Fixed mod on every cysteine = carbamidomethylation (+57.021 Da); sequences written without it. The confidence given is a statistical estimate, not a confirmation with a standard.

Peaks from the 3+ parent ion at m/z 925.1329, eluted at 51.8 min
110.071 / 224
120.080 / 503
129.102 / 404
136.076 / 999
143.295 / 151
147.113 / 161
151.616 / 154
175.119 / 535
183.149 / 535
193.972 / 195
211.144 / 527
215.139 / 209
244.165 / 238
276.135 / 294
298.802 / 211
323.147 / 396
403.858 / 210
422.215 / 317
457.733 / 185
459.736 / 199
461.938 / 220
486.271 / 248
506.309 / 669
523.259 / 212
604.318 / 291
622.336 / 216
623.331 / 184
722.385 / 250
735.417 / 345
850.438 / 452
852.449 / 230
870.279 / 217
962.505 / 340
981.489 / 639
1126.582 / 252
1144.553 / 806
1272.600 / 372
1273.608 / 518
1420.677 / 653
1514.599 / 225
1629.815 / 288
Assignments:
y1: 175.119
y4: 506.309
y6: 722.385
y7: 850.438
y8: 981.489
y9: 1144.553
y10: 1272.600
y13: 1629.815
b3: 323.147
b4: 422.215
b5: 523.259
b6: 622.336
b7: 735.417
b6-18: 604.318
b10-18: 962.505
PL-28 internal: 183.149
PL internal: 211.144
FQ internal: 276.135
PLFQ internal: 486.271
immonium H: 110.071
immonium F: 120.080
immonium Y: 136.076
y10+i: 1273.608
Putative peptide: GQHVTVISGTYPLFQYMQTDAFIR isolated at M+1 (90%)
PTMs: none; Chemical formula: C127H190N32O36S; Bonds covered: 13 of 23; Order not shown by the fragments: G1-H3, S8-Y11, P12-F14, T19-D20, A21-I23

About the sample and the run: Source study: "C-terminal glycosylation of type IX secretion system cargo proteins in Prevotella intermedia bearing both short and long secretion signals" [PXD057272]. Origin (species): Prevotella intermedia ATCC 25611 = DSM 20706. Proteolysis was carried out with trypsin. Note that the instrument was Orbitrap Fusion Lumos.